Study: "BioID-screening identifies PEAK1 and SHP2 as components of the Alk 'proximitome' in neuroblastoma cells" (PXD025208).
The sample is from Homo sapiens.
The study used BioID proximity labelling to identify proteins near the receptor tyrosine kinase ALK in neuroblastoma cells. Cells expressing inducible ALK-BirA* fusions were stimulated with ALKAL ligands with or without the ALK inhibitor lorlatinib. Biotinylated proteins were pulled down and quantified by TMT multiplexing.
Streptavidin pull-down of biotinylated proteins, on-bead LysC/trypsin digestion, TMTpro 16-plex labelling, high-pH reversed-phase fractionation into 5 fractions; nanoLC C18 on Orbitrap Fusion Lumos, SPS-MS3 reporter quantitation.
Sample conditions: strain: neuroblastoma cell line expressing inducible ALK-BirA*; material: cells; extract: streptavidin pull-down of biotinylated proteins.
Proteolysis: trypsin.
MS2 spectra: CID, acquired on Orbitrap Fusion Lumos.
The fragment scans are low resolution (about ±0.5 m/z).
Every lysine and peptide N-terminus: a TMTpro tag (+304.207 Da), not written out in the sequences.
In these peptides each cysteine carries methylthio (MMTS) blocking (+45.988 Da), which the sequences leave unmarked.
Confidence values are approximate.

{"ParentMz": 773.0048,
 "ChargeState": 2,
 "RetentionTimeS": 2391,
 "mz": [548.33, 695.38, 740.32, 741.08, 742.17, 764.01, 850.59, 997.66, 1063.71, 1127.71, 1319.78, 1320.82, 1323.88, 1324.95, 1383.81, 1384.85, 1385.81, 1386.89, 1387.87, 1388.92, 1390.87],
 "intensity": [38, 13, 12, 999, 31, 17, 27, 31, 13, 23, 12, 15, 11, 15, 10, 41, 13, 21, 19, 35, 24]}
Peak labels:
  548.33 y2
  1127.71 y7
  997.66 b6
Best candidate: IPLLQQPK
Match probability: 0.65
Measured neutral mass: 1543.995 Da